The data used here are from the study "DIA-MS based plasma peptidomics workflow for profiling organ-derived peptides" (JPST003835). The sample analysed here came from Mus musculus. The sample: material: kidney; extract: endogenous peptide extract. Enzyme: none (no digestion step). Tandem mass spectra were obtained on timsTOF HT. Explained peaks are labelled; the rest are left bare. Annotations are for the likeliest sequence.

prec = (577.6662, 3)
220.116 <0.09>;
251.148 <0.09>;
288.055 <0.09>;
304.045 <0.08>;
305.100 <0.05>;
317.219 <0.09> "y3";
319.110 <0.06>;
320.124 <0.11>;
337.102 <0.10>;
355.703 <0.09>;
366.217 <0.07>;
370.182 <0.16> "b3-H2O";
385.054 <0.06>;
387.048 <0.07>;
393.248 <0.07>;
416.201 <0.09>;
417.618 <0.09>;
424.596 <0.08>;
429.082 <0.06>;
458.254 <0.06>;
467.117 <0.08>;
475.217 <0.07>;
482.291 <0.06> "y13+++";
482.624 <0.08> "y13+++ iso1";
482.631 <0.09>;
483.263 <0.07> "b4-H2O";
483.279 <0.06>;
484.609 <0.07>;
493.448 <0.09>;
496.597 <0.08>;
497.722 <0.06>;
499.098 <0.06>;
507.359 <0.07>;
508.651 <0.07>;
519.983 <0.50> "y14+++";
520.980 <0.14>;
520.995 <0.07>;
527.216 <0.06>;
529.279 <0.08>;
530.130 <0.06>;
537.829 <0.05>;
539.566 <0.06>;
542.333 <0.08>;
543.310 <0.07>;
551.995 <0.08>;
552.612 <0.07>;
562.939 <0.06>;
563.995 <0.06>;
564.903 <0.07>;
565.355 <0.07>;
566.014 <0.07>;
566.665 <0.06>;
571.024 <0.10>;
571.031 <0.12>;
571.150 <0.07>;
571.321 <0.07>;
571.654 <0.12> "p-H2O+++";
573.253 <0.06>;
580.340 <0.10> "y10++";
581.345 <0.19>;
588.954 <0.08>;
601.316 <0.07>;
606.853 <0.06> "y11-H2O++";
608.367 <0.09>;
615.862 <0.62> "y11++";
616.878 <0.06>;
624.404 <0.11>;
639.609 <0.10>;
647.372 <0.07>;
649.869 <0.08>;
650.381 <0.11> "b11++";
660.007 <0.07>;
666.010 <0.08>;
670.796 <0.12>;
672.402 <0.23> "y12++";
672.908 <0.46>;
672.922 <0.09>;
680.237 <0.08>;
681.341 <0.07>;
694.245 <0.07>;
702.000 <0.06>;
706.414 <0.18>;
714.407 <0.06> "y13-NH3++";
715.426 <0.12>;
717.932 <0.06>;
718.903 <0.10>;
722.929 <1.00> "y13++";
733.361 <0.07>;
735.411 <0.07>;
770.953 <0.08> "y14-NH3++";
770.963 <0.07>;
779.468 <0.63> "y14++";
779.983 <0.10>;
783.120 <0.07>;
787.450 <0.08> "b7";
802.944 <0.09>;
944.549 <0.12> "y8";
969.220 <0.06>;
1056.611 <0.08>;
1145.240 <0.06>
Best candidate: (+42.01)-MLTLASKLKRDDGLK
Posterior probability: 99%
Modified residues: acetylation on the N-terminus; Monoisotopic mass: 1729.9760 Da; Precursor mass error: +0.4 ppm; Backbone bonds with an ion: 8 of 14; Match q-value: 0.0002; Protein: NEDD8-conjugating enzyme UBE2F (Ube2f, Q9CY34); Residues: 1-15; Taxon: Mus musculus; Neutral mass: 1729.977 Da; Order not fixed by the main ion series: S6-K7, L8-D11, G13-K15